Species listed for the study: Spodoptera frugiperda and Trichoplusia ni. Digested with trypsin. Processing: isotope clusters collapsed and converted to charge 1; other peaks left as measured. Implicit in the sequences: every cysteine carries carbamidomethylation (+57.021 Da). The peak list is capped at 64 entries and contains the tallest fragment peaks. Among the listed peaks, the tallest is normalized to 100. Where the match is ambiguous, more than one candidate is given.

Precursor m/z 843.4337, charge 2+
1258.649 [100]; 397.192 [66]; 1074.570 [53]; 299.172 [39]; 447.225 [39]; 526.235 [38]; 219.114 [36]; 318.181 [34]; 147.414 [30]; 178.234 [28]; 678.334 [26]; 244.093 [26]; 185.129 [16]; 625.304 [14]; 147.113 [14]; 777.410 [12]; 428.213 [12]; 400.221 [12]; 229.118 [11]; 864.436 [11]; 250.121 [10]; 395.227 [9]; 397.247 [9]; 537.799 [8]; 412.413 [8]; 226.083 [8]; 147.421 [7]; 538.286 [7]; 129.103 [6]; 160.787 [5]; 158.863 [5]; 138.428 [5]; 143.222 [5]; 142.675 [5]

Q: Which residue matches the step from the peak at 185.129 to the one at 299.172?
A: Peak-to-peak difference 114.043; matches asparagine (N), residue mass 114.043.

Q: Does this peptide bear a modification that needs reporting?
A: Modifications to report: none.

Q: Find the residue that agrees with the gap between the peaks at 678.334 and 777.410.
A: The distance between the peaks is 99.076, which fits the residue mass of valine (V), 99.068.

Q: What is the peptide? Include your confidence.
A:
1. LANEPSPLSVSTIDDK (very high, 99%)

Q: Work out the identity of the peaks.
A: 129.10 y1-H2O | 147.11 y1 | 185.13 b2 | 299.17 b3 | 395.23 int PSPL | 397.25 int PLSV | 400.22 a4 | 428.21 b4 | 678.33 y6 | 777.41 y7 | 864.44 y8 | 1074.57 y10 | 1258.65 y12

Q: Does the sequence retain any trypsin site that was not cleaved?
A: No, none.

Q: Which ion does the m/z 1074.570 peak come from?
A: mz=1074.570; ion=y10; description=the last 10 residues (PLSVSTIDDK), charge 1+

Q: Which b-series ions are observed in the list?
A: b2, b3 and b4.